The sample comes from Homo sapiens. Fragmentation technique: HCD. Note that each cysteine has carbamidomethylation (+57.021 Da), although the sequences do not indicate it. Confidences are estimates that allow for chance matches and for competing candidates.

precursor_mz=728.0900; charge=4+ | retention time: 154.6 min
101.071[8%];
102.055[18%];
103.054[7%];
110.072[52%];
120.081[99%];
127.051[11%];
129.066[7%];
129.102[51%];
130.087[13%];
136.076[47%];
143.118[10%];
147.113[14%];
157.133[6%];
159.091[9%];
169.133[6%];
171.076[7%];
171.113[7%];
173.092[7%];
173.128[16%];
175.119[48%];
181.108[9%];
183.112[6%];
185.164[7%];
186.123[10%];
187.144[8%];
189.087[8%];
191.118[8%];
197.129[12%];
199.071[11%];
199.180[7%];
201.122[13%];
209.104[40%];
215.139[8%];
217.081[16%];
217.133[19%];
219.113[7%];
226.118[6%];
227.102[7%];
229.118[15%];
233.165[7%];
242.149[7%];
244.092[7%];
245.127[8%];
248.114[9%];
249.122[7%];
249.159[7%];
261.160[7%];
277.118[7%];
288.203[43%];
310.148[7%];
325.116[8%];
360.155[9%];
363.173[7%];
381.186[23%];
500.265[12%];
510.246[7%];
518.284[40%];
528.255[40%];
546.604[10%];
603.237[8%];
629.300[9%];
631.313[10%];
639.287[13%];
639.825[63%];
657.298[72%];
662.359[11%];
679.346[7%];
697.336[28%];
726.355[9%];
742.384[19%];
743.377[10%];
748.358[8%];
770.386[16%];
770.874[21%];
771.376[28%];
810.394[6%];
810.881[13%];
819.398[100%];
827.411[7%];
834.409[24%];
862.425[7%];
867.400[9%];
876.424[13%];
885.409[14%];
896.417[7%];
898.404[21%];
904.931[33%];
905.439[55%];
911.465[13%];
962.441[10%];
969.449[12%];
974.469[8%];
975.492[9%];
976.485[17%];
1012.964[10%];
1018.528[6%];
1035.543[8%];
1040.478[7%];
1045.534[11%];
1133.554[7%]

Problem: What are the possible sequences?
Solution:
1) HATAFELDTDGNPFDQDIYGREELR (0.99)

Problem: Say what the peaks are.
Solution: Q immonium 101.071; E immonium 102.055; H immonium 110.072; F immonium 120.081; Y immonium 136.076; int AT 173.092; y1 175.119; a2 181.108; int DT-28 189.087; int AF-28 191.118; int DT-18 199.071; int LD-28 201.122; b2 209.104; int DT 217.081; int PF-28 217.133; int AF 219.113; int LD 229.118; int DQ 244.092; int PF 245.127; int FE-28 249.122; int FE 277.118; y2 288.203; b3 310.148; int PFD 360.155; b4-18 363.173; b4 381.186; b5-18 510.246; y8^2 518.284; b5 528.255; y13^3 546.604; int PFDQD 603.237; a6 629.300; y10-17^2 631.313; b6-18 639.287; y10^2 639.825; b6 657.298; y11^2 697.336; y6-17 742.384; b7 770.386; y12^2 770.874; y12^2+i 771.376; y13-18^2 810.394; y13-17^2 810.881; y13^2 819.398; y22^3 867.400; y14^2 876.424; b8 885.409; y15-17^2 896.417; y15^2 904.931; y7-17 905.439; y16^2 962.441; y17^2 1012.964; y8-17 1018.528; y8 1035.543; y9-17 1133.554